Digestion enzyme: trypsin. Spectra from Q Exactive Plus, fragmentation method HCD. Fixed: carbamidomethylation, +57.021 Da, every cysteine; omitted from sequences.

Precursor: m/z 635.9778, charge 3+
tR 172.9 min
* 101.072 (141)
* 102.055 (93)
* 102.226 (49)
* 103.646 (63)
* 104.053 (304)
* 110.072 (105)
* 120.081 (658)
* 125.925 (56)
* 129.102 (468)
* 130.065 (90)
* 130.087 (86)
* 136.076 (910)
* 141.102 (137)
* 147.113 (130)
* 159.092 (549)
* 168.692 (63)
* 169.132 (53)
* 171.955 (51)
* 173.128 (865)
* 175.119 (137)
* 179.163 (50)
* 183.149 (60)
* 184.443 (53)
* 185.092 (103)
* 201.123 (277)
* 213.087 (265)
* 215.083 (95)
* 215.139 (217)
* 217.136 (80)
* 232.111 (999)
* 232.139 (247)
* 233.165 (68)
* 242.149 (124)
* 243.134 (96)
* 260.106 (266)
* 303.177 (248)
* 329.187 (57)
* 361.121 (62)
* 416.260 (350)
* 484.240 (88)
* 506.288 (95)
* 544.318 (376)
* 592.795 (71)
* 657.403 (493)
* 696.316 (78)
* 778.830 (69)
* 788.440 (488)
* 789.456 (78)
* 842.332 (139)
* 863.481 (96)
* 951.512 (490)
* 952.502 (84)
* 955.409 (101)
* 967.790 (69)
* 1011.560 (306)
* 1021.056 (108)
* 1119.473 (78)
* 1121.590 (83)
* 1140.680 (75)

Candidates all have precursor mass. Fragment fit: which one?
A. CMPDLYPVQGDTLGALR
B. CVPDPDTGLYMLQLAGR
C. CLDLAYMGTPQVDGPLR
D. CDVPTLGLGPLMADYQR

B, namely CVPDPDTGLYMLQLAGR. Matching the b and y ions to the spectrum gives 2 for A, 11 for B, 1 for C and 2 for D.

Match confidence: 99%
Interpreted peaks:
immonium Q 101.072
immonium M 104.053
immonium Y 136.076
y1 175.119
internal PD-CO 185.092
internal PD 213.087
a2 232.111
y2 232.139
internal LQ 242.149
b2 260.106
y3 303.177
y4 416.260
internal PDTGL 484.240
y5 544.318
y6 657.403
y7 788.440
b8 842.332
y8 951.512
b9 955.409